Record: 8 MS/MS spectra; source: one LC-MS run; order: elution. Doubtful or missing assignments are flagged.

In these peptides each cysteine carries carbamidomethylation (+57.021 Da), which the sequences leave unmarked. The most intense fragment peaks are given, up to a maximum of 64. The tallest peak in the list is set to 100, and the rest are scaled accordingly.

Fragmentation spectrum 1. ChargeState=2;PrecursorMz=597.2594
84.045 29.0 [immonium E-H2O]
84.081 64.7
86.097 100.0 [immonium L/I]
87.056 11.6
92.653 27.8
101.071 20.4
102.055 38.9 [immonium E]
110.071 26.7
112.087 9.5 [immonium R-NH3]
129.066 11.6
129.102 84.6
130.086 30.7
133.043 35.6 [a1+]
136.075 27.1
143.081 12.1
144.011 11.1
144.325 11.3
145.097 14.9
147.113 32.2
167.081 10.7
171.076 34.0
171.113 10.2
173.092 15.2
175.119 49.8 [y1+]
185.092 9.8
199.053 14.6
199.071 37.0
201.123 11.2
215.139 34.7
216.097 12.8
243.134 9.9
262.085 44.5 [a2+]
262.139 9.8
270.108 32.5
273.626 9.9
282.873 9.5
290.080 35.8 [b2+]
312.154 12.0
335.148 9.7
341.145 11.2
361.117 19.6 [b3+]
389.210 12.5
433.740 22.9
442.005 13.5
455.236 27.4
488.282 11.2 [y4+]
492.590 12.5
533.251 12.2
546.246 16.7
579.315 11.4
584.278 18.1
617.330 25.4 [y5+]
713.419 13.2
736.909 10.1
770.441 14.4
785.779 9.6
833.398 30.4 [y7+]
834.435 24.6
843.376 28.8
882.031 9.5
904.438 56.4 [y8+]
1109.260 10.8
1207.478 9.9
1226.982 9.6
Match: CEASEEEALR [firm]

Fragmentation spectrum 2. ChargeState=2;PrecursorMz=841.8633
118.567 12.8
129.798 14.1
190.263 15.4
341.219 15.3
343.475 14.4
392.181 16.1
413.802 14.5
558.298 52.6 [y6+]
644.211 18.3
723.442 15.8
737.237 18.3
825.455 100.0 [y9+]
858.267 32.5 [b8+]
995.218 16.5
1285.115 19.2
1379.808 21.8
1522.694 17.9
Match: DSGDHCADPGIPAGASR [tentative]

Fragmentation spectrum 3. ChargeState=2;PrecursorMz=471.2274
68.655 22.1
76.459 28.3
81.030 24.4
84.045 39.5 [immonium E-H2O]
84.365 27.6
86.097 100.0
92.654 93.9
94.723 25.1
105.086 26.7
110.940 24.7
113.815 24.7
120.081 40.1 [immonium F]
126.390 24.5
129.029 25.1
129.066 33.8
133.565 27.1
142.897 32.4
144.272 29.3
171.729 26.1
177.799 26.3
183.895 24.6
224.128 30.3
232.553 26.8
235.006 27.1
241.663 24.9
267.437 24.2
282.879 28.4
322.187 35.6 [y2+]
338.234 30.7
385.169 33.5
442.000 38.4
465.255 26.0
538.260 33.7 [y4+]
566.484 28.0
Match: QQFSEFR [good]

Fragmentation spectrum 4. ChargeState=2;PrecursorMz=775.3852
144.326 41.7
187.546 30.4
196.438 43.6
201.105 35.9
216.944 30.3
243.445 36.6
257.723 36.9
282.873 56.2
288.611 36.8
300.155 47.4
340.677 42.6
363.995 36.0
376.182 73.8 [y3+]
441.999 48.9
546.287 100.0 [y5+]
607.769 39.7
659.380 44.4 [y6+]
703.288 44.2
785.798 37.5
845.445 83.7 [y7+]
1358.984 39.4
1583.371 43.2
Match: LGQDYQWIGLNDK [good]

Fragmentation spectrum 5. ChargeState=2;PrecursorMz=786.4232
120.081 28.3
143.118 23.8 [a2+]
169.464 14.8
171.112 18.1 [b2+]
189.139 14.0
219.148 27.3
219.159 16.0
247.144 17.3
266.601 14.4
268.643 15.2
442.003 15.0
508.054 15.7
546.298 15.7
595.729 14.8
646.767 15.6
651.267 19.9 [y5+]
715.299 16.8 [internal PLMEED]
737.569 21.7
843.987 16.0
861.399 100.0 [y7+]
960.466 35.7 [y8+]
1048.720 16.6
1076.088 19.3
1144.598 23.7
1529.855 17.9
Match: GIVSALAVPLMEEDK [good]

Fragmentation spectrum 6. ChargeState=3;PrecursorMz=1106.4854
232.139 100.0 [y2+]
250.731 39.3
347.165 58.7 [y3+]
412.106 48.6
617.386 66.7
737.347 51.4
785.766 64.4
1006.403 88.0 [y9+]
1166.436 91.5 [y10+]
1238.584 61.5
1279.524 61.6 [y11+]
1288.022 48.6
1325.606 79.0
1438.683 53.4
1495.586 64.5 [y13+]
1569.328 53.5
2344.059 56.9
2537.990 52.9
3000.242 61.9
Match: YSYQNTVNSHLWESLTDICNSDDLDDGR [tentative]

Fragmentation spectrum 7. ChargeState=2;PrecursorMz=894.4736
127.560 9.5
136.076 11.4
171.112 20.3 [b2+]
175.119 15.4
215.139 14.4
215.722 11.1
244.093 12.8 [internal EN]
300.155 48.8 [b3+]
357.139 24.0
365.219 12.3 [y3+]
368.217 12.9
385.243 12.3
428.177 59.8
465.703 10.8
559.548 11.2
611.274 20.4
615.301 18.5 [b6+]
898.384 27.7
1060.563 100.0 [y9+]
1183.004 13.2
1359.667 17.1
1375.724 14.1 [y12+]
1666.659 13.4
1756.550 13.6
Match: LGEISDIPLENLEFAK [good]

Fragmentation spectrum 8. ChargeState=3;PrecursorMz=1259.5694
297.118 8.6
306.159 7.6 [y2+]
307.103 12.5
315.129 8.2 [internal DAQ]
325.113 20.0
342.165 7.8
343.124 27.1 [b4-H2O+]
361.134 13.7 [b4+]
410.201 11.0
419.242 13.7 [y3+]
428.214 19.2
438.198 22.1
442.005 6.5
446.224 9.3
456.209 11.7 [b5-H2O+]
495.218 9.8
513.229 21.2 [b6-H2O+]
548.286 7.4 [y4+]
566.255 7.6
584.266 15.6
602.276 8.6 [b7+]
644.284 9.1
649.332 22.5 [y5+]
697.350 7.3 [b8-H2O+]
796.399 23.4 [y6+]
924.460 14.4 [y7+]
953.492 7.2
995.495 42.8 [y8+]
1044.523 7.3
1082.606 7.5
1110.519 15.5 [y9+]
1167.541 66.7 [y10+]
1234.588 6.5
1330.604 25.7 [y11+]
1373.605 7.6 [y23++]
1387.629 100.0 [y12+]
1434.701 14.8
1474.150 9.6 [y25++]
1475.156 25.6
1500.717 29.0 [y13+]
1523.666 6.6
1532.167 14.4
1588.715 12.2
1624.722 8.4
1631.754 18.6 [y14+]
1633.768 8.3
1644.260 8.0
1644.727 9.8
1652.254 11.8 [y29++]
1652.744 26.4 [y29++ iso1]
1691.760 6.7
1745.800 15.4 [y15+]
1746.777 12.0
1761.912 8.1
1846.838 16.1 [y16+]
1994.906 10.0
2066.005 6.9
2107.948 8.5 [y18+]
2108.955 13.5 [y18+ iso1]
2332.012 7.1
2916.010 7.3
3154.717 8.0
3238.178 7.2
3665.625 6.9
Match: EGSSIGAIDSNLDWSHNFTNMLGYGDAQFTELMR [firm]

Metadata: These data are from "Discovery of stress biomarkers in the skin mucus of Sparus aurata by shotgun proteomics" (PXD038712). The sample is from Sparus aurata. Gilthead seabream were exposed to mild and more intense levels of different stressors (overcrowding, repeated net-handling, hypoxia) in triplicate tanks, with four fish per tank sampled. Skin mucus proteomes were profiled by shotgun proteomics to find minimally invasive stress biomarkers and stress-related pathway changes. The sample: material: skin mucus; treatment: hypoxia. Digestion enzyme: trypsin. Data were collected on Q Exactive.